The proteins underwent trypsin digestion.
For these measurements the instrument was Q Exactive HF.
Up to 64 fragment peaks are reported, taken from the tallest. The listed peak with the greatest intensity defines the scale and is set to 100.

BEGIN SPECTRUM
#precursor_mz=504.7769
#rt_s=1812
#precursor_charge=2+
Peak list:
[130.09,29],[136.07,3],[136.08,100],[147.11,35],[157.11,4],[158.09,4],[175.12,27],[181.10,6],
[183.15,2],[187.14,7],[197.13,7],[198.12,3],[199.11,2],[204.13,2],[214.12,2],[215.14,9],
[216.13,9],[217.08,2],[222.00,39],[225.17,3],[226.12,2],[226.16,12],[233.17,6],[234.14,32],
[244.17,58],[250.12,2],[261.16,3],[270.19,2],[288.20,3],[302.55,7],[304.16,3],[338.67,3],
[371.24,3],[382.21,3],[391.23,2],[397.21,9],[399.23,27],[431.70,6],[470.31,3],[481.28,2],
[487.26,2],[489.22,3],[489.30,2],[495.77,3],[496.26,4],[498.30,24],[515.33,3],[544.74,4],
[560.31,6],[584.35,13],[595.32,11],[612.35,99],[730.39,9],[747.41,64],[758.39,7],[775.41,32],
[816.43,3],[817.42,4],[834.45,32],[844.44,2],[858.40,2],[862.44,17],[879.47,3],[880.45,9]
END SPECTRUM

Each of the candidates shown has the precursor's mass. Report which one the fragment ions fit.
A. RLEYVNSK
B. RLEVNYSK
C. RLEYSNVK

Answer: B
The b and y ions that match come to 6 for A, 9 for B and 4 for C.

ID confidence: 99%
Identified fragments: 130.09 y1-17 | 136.08 imm(Y) | 147.11 y1 | 214.12 int VN | 216.13 y2-18 | 234.14 y2 | 270.19 b2 | 371.24 a3 | 382.21 b3-17 | 397.21 y3 | 399.23 b3 | 470.31 a4 | 481.28 b4-17 | 495.77 p-18^2 | 496.26 p-17^2 | 498.30 b4 | 584.35 a5 | 595.32 b5-17 | 612.35 b5 | 747.41 a6 | 758.39 b6-17 | 775.41 b6 | 834.45 a7 | 844.44 b7-18 | 862.44 b7